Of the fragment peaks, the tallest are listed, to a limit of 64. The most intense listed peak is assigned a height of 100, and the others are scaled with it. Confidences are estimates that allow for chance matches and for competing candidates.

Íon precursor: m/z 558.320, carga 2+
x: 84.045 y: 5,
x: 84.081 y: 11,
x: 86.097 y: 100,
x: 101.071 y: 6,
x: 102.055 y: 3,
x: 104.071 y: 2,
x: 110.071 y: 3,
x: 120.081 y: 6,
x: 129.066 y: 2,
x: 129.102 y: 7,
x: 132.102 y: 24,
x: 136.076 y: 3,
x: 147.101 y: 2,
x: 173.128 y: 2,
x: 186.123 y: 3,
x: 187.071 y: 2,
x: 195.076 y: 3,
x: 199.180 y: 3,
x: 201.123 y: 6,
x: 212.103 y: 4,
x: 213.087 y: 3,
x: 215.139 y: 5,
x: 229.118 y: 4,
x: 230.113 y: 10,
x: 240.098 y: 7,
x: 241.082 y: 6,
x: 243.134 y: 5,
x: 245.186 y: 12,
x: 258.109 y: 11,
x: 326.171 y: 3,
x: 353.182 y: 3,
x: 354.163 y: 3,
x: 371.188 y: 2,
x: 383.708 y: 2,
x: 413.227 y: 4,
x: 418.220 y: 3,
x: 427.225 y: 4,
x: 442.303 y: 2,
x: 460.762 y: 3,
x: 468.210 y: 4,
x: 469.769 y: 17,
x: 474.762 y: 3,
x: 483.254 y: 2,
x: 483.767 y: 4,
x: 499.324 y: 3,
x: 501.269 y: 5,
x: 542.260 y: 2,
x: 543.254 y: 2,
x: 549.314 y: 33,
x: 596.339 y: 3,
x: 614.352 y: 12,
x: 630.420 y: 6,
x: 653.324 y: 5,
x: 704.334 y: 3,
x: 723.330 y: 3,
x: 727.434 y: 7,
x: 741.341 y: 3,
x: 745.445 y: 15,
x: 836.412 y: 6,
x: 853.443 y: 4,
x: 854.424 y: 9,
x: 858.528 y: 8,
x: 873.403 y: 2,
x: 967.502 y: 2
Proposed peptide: QEIDGKSLLL
Probability: 99%
Modifications: none
Calculated mass: 1114.6234 Da
Residues the ladder does not order: Q1-E2, G5-L8
Fragment assignments:
ion	m/z
imm(E-H2O)	84.045
imm(K-NH3)	84.081
imm(L/I)	86.097
a1	101.071
imm(E)	102.055
y1	132.102
int. SL-CO	173.128
int. GK	186.123
int. SL	201.123
int. EI-CO	215.139
int. ID	229.118
a2	230.113
b2-H2O	240.098
b2-NH3	241.082
int. EI	243.134
y2	245.186
b2	258.109
b3-H2O	353.182
b3-NH3	354.163
b3	371.188
b8-H2O++	427.225
int. KSLL	442.303
b4-H2O	468.210
b9-H2O++	483.767
prec-H2O++	549.314
y6	630.420
b6-H2O	653.324
y7-H2O	727.434
b7-NH3	741.341
y7	745.445
b8-H2O	853.443
b8-NH3	854.424
y8	858.528
b9-NH3	967.502

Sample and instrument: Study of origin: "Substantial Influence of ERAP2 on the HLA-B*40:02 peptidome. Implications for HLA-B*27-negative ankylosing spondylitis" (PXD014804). Organism: Homo sapiens. The workflow contained no protease digestion step. Acquisition details: instrument Q Exactive, fragmentation HCD.